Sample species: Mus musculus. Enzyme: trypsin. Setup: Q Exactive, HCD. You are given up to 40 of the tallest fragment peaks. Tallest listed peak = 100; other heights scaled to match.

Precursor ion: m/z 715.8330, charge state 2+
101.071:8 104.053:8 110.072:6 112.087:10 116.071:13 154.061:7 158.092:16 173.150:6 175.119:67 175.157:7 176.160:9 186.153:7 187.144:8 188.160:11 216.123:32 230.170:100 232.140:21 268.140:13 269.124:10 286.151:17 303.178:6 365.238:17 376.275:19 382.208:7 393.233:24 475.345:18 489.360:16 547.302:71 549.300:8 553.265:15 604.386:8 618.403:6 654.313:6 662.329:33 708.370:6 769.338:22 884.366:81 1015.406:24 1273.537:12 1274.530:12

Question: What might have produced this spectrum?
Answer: [+229.1629]-YC[+57.0215]TDDMLQR
Reliability: firm
Alternative assignments: none

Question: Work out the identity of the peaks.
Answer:
175.119 y1 +R
303.178 y2 +Q
547.302 y4 +ML
662.329 y5 +D
393.233 b1 +[+229.1629]-Y
553.265 b2 +C[+57.0215]
654.313 b3 +T
769.338 b4 +D
884.366 b5 +D
1015.406 b6 +M
158.092 y1-NH3
286.151 y2-NH3
365.238 a1
101.071 immonium Q
104.053 immonium M
112.087 immonium R-NH3
230.170 intact tag

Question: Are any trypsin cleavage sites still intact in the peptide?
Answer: No missed cleavages.